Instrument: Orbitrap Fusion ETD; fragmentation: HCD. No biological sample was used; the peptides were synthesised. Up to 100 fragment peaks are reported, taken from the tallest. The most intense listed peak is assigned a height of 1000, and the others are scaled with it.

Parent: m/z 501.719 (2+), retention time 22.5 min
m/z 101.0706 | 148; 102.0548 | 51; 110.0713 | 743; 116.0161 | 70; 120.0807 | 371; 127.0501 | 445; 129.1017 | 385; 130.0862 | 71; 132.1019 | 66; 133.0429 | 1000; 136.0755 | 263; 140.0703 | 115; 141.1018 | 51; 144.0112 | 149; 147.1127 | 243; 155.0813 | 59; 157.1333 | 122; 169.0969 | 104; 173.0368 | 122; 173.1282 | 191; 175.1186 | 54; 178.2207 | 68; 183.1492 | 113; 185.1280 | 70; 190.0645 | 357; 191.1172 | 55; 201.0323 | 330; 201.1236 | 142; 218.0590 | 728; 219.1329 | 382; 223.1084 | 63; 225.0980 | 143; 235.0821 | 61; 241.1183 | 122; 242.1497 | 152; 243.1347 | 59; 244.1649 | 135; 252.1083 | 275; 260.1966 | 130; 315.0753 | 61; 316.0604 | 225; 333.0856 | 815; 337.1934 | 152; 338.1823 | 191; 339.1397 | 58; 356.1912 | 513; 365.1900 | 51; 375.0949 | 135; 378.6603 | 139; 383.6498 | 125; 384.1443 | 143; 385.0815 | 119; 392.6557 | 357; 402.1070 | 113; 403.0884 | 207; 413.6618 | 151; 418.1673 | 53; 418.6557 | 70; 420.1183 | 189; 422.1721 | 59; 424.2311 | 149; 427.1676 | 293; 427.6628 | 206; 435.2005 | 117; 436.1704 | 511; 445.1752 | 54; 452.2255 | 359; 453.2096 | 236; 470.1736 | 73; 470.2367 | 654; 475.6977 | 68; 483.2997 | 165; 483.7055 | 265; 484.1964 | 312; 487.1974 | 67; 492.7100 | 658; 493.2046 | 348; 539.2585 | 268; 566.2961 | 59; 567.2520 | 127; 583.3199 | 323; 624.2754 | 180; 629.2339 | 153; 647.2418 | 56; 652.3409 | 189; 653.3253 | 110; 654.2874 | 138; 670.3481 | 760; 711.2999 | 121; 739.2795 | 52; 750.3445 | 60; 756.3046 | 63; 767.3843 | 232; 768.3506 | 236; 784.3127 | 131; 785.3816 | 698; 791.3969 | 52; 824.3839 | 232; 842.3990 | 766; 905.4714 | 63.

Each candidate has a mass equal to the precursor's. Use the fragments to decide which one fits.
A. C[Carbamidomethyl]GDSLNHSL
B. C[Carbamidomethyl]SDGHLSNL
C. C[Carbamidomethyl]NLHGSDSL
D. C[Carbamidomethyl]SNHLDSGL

Which one? A, C[Carbamidomethyl]GDSLNHSL. Compare the matched b and y ions: 14 for A, 5 for B, 6 for C and 3 for D.

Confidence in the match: 99%
Annotated peaks: 133.04 a1+ | 333.09 b3+ | 842.40 y8+ | 670.35 y6+ | 110.07 imm(H) | 218.06 b2+ | 785.38 y7+ | 492.71 precursor-H2O++ | 470.24 y4+ | 356.19 y3+ | 436.17 b8++ | 219.13 y2+ | 452.23 y4-H2O+ | 392.66 b7++ | 190.06 a2+ | 493.20 precursor-NH3++ | 583.32 y5+ | 427.17 b8-H2O++ | 252.11 int NH | 768.35 y7-NH3+ | 453.21 y4-NH3+ | 824.38 y8-H2O+ | 427.66 b8-NH3++ | 338.18 y3-H2O+ | 652.34 y6-H2O+ | 420.12 b4+ | 629.23 b6-H2O+ | 384.14 b7-NH3++ | 225.10 int HS | 201.12 y2-H2O+ | 383.65 b7-H2O++ | 402.11 b4-H2O+ | 653.33 y6-NH3+ | 132.10 y1+ | 315.08 b3-H2O+ | 566.30 y5-NH3+ | 339.14 int NHS | 647.24 b6+ | 365.19 int LNH